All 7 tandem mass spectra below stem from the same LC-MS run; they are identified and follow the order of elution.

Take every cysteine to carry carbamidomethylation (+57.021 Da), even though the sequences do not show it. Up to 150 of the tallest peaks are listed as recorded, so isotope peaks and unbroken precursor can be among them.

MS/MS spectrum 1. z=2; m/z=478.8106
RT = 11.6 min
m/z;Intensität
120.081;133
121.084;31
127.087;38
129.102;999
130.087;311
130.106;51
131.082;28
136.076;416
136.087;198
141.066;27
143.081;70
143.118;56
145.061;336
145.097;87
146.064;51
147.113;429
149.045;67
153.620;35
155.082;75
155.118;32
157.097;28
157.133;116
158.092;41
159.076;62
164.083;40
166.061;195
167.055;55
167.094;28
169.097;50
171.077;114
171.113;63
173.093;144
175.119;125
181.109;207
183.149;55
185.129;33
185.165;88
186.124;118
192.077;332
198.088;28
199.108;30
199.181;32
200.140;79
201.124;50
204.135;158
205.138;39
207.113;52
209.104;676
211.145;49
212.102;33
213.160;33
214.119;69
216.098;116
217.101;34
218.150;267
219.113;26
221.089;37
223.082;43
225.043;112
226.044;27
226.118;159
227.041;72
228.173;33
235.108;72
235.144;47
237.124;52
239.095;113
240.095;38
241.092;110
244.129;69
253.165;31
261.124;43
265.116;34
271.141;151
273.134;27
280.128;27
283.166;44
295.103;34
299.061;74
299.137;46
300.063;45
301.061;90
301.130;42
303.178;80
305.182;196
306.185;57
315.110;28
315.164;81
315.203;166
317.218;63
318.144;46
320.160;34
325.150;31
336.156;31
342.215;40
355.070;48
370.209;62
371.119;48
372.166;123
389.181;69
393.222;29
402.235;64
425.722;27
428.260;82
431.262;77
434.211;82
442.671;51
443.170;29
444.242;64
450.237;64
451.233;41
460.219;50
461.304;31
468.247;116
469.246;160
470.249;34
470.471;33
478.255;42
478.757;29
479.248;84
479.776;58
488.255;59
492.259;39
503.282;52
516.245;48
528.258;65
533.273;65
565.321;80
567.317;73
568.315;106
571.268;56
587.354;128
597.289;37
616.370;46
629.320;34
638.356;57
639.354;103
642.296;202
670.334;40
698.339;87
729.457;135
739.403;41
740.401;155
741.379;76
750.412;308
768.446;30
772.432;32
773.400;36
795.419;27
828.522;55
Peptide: KVIITSPAK (prob. 90%)
Modifications: none | Bond coverage: 8 of 8 | Residues whose order the peaks leave open: none
Fragment ions:
129.102,y1-H2O
147.113,y1
130.087,y1-NH3
218.150,y2
315.203,y3
729.457,y7
200.140,y2-H2O
402.235,y4
828.522,y8
503.282,y5
130.106,y1-H2O iso1
201.124,y2-NH3
211.145,b2-NH3
616.370,y6
228.173,b2

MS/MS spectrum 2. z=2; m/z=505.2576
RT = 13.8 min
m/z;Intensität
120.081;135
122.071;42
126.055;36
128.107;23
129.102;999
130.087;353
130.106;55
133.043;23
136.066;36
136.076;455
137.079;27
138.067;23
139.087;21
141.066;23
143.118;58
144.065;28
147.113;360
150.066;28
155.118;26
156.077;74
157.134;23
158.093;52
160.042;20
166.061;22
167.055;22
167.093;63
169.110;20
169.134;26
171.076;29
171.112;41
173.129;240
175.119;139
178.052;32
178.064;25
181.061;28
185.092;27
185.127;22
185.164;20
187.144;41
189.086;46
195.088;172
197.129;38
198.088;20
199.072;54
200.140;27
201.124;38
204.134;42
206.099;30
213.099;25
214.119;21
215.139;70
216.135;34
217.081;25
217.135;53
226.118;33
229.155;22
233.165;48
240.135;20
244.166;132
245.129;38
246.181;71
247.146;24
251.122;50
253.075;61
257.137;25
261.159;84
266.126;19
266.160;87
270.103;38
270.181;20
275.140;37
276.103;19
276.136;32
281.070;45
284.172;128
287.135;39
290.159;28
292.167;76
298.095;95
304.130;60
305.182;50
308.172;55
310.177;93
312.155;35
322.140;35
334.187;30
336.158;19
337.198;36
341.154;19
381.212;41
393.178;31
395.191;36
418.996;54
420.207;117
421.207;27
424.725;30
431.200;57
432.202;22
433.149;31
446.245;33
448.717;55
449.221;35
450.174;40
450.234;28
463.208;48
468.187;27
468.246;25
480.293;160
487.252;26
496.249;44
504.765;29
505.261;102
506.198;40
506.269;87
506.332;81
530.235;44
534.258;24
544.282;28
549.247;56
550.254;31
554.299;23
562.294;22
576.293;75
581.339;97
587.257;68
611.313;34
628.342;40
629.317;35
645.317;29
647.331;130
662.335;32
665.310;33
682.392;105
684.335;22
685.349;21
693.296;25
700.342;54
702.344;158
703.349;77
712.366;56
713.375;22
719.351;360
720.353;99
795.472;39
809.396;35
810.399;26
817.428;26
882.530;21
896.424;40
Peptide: IGHGTYAYK (prob. 99%)
Modifications: none | Bond coverage: 8 of 8 | Residues whose order the peaks leave open: none
Fragment ions:
129.102,y1-H2O
136.076,imm(Y)
147.113,y1
130.087,y1-NH3
702.344,y6
420.207,y7²⁺
505.261,precursor²⁺
310.177,y2
703.349,y6 iso1
292.167,y2-H2O
304.130,int GTY-H2O
143.118,a2
448.717,y8²⁺
130.106,y1-H2O iso1
308.172,b3
700.342,b7
496.249,precursor-H2O²⁺
381.212,y3
171.112,b2
896.424,y8
449.221,y8²⁺ iso1
322.140,int GTY
393.178,int GTYA
645.317,y5
544.282,y4
290.159,b3-H2O
137.079,imm(Y) iso1
684.335,y6-H2O
336.158,int TYA

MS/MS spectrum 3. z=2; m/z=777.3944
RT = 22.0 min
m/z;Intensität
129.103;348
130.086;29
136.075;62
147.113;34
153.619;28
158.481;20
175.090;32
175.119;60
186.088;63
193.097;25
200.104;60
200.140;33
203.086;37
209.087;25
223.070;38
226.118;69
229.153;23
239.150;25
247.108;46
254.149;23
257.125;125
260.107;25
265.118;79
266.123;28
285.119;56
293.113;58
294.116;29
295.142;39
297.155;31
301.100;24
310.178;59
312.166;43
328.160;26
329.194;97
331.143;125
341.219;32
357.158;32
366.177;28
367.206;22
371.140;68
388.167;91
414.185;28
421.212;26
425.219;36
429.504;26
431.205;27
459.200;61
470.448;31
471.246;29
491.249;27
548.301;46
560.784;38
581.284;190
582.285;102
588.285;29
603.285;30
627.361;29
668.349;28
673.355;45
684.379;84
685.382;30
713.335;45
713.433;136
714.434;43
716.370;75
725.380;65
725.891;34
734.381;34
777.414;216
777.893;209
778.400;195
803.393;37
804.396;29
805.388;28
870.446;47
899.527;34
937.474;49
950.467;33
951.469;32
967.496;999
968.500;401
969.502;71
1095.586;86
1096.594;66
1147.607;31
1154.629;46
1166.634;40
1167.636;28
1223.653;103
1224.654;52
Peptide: MAQGAKPGEGGQLPGR (prob. 99%)
Modifications: none | Bond coverage: 10 of 15 | Residues whose order the peaks leave open: M1-A2, G8-E9, G11-L13, P14-G15
Fragment ions:
967.496,y10
968.500,y10 iso1
257.125,int AQG
331.143,b3
1223.653,y13
329.194,y3
388.167,b4
1095.586,y11
684.379,y7
969.502,y10 iso2
371.140,b4-NH3
1096.594,y11 iso1
186.088,int QG
459.200,b5
175.119,y1
200.104,int AQ
1224.654,y13 iso1
870.446,y9
548.301,y11²⁺
312.166,y3-NH3
1166.634,y12
203.086,b2
200.140,int AK
950.467,y10-NH3
951.469,y10-NH3 iso1
175.090,a2
685.382,y7 iso1
627.361,y6
1167.636,y12 iso1
431.205,a5
328.160,int AQGA

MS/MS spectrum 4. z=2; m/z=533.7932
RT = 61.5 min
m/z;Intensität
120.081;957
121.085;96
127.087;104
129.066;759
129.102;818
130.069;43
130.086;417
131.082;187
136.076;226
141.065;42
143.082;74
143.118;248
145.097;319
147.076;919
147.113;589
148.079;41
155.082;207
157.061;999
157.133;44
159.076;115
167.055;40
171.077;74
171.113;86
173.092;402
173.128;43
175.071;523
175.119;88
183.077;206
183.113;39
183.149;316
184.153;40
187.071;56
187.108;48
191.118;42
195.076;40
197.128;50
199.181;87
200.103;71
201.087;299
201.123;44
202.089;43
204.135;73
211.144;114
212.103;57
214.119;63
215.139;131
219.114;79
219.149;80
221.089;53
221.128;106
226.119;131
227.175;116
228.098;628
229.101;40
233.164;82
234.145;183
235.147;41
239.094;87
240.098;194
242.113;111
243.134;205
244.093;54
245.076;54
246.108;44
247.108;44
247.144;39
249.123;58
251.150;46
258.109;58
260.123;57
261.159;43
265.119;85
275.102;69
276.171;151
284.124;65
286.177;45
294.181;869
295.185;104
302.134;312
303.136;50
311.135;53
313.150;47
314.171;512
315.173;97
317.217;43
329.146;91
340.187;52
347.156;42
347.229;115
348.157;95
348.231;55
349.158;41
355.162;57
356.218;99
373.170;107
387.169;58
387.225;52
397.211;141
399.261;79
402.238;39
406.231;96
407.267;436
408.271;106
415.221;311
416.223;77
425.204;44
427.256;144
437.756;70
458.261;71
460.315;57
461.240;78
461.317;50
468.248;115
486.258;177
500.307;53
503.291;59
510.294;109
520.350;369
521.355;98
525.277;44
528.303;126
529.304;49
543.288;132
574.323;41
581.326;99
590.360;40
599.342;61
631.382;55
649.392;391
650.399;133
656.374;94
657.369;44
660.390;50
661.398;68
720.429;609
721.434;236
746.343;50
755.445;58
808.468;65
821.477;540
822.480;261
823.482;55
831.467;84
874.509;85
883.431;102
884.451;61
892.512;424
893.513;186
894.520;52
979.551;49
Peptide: SSATAELLFK (prob. 99%)
Modifications: none | Bond coverage: 9 of 9 | Residues whose order the peaks leave open: none
Fragment ions:
157.061,b2-H2O
120.081,imm(F)
147.076,a2
294.181,y2
129.102,y1-H2O
228.098,b3-H2O
720.429,y6
147.113,y1
821.477,y7
175.071,b2
314.171,int AEL
407.267,y3
892.512,y8
130.086,y1-NH3
173.092,int AT
649.392,y5
520.350,y4
145.097,int AT-CO
302.134,int TAE
415.221,int TAEL
201.087,int AE
822.480,y7 iso1
721.434,y6 iso1
155.082,int AT-H2O
183.077,int AE-H2O
243.134,int EL
131.082,int SA-CO
893.513,y8 iso1
276.171,y2-H2O
427.256,int AELL
650.399,y5 iso1
215.139,int EL-CO
227.175,int LL
159.076,int SA
242.113,int SAT-H2O
373.170,int ATAE
408.271,y3 iso1
295.185,y2 iso1
356.218,int ELL
521.355,y4 iso1
315.173,int AEL iso1
121.085,imm(F) iso1
329.146,b4-H2O
199.181,int LL-CO
874.509,y8-H2O
233.164,int LF-CO
416.223,int TAEL iso1
437.756,y8-H2O²⁺
284.124,int TAE-H2O
260.123,int SAT
823.482,y7 iso2
631.382,y5-H2O
894.520,y8 iso2
303.136,int TAE iso1
979.551,y9
525.277,precursor-NH3²⁺
246.108,b3
261.159,int LF
202.089,int AE iso1
347.156,b4
141.065,int SA-H2O
148.079,a2 iso1
229.101,b3-H2O iso1
402.238,y7-H2O²⁺

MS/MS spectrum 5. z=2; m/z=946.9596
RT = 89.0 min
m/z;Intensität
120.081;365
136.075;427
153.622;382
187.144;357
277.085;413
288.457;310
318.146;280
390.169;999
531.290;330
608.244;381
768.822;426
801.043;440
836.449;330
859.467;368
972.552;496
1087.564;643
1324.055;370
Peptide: M[Oxidation]EIMDK[Acetyl]DLQSIQEVR (prob. 90%)
Modifications: oxidation on M1 and acetylation on K6 | Bond coverage: 6 of 14 | Residues whose order the peaks leave open: M1-E2, M4-K6, Q9-I11, Q12-R15
Fragment ions:
390.169,b3
1087.564,y9
972.552,y8
277.085,b2
859.467,y7
531.290,y4

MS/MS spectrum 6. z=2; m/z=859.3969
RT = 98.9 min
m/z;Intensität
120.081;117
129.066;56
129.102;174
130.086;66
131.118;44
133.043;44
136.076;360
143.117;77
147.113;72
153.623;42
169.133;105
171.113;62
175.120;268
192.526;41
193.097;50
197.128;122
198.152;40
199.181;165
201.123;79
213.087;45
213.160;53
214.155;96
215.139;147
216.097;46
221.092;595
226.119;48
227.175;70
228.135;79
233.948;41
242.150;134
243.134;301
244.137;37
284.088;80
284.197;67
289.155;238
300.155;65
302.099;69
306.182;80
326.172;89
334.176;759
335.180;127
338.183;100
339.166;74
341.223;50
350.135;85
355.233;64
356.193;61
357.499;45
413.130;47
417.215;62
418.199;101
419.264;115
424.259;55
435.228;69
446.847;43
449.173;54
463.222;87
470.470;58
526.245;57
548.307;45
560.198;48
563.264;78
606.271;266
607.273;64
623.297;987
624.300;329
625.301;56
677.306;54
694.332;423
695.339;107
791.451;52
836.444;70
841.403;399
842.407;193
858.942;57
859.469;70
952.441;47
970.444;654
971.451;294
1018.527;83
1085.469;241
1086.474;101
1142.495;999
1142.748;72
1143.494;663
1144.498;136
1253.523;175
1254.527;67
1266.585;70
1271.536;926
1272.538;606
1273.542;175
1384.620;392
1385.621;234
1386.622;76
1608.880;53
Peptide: YGIIDGEEFAPGMYR (prob. 99%)
Modifications: none | Bond coverage: 10 of 14 | Residues whose order the peaks leave open: Y1-G2, D5-E7, G12-M13
Fragment ions:
623.297,y5
1271.536,y11
334.176,b3
970.444,y8
1272.538,y11 iso1
221.092,b2
694.332,y6
841.403,y7
1384.620,y12
136.076,imm(Y)
624.300,y5 iso1
971.451,y8 iso1
175.120,y1
606.271,y5-NH3
1385.621,y12 iso1
842.407,y7 iso1
1253.523,y11-H2O
1273.542,y11 iso2
199.181,int II-CO
335.180,b3 iso1
120.081,imm(F)
695.339,y6 iso1
338.183,y2
284.088,int DGE-H2O
306.182,a3
143.117,int GI-CO
1386.622,y12 iso2
227.175,int II
302.099,int DGE
1254.527,y11-H2O iso1
284.197,int GII
607.273,y5-NH3 iso1
171.113,int GI
526.245,y4
625.301,y5 iso2
677.306,y6-NH3
193.097,a2
226.119,int APG
952.441,y8-H2O

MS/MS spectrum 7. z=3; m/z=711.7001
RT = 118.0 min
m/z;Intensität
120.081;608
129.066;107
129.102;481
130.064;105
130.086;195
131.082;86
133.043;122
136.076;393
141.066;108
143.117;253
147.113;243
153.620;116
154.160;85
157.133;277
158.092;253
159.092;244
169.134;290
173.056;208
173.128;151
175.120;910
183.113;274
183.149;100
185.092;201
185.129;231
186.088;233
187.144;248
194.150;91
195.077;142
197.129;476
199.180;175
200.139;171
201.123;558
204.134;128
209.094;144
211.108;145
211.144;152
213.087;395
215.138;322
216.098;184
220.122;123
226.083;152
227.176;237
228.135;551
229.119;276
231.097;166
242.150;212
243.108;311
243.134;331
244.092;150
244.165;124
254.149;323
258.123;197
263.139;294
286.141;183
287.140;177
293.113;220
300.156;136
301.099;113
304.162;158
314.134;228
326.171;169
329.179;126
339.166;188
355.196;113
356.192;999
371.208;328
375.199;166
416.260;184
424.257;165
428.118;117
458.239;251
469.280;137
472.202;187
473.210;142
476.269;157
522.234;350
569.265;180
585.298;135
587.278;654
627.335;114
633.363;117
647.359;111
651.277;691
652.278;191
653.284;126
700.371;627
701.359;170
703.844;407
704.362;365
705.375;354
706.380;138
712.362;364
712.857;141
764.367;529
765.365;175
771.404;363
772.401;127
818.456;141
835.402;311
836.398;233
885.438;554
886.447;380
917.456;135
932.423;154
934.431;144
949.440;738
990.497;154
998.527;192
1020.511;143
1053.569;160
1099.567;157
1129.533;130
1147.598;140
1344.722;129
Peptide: LNQIGTLTETLNAIEM[Oxidation]AER (prob. 99%)
Modifications: oxidation on M16 | Bond coverage: 11 of 18 | Residues whose order the peaks leave open: L1-N2, G5-L11
Fragment ions:
356.192,b3
175.120,y1
949.440,y8
651.277,y5
587.278,y5-CH4SO
885.438,y8-CH4SO
228.135,b2
764.367,y6
886.447,y8-CH4SO iso1
771.404,y7-CH4SO
522.234,y4
835.402,y7
158.092,y1-NH3
458.239,y4-CH4SO
836.398,y7 iso1
998.527,y9-CH4SO
652.278,y5 iso1
339.166,b3-NH3
287.140,y2-NH3
765.365,y6 iso1
200.139,a2
375.199,y3
1053.569,b10-H2O
304.162,y2
932.423,y8-NH3
211.108,b2-NH3
469.280,b4
772.401,y7-CH4SO iso1
653.284,y5 iso2

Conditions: The sample: organism: Clostridium kluyveri-dominated enrichment culture; material: cell pellet; medium: mineral medium. The protein sample was treated with trypsin for digestion. Run on Q Exactive, fragmented with HCD.